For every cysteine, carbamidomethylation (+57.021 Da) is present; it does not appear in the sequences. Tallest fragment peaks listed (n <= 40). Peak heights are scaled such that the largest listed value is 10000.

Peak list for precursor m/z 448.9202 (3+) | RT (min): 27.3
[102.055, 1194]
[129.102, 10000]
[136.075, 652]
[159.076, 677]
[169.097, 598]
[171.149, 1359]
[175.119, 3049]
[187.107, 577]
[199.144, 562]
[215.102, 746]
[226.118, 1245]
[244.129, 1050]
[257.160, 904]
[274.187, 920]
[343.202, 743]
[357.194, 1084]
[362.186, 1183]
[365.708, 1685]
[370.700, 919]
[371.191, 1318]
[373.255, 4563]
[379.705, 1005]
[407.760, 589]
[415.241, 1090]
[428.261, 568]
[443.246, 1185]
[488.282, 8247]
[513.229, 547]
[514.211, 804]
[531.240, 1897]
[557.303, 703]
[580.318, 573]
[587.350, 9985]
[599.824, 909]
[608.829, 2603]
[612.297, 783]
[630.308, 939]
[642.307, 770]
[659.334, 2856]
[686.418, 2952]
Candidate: KGTEDKVVDVVR
How sure: high, 99%
Also possible: none close
PTMs: none
Monoisotopic mass: 1343.7409 Da
Precursor mass error: -1.6 ppm
Source protein: Interferon-induced GTP-binding protein Mx1 (MX1, P20591)
Organism: Homo sapiens
Precursor neutral mass: 1343.739 Da
Order not fixed by the main ion series: T3-D5
Ion assignments: 175.12 y1, 274.19 y2, 373.26 y3, 488.28 y4, 587.35 y5, 686.42 y6, 407.76 y7^2, 580.32 y10^2, 608.83 y11^2, 531.24 b5, 659.33 b6, 379.71 b7^2, 257.16 y2-NH3, 599.82 y11-H2O^2, 169.10 b2-NH3, 513.23 b5-H2O, 514.21 b5-NH3, 642.31 b6-NH3, 370.70 b7-H2O^2, 371.19 b7-NH3^2, 443.25 precursor-NH3^3, 159.08 int(GT), 171.15 int(VV-CO), 187.11 int(VD-CO), 199.14 int(VV), 215.10 int(VD), 244.13 int(DK), 102.06 imm(E)

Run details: Taxonomy: Homo sapiens. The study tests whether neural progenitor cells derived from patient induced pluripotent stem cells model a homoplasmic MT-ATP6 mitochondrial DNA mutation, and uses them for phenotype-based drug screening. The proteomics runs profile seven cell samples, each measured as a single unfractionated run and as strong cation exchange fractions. Fragmentation used: HCD.